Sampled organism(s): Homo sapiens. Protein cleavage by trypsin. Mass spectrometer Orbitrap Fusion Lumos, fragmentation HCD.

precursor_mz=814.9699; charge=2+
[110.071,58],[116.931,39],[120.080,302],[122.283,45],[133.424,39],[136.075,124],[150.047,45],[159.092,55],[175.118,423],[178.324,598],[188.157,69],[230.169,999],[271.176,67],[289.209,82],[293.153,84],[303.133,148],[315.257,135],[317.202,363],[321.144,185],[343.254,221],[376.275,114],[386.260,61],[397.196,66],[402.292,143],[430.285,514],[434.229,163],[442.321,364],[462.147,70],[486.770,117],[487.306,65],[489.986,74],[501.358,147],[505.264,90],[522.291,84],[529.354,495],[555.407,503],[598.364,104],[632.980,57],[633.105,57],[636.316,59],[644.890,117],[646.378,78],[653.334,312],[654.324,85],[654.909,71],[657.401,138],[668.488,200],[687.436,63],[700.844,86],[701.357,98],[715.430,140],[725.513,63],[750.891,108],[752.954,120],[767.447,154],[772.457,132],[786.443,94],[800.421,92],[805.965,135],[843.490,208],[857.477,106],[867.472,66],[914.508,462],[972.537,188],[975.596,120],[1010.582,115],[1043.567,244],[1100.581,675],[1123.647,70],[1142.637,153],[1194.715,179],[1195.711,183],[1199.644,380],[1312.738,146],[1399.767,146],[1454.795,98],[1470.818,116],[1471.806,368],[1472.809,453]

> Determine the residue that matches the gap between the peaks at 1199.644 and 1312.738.
The interval measures 113.094 and matches leucine or isoleucine (L/I), residue mass 113.084.

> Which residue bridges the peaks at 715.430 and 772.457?
The two peaks differ by 57.027; this matches glycine (G), residue mass 57.021.

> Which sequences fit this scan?
(+229.16)-SLVWGAEAVQALR
ID confidence: 99%
Runners-up: none

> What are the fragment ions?
159.092: imm. W | 175.118: y1 | 230.169: tag ion | 271.176: y2-17 | 289.209: a1 | 317.202: b1 | 402.292: a2 | 430.285: b2 | 501.358: a3 | 529.354: b3 | 657.401: y6 | 687.436: a4 | 715.430: b4 | 772.457: b5 | 786.443: y7 | 805.965: parent-18^2 | 843.490: b6 | 857.477: y8 | 914.508: y9 | 972.537: b7 | 1043.567: b8 | 1100.581: y10 | 1142.637: b9 | 1199.644: y11 | 1312.738: y12

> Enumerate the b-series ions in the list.
b1, b2, b3, b4, b5, b6, b7, b8 and b9.

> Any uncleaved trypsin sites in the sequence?
No missed cleavages.

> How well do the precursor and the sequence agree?
m/z (calc) = 814.9697; error = +0.2 ppm.

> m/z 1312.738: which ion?
At m/z 1312.738 the ion is y12, which denotes the last 12 residues (LVWGAEAVQALR), charge 1+.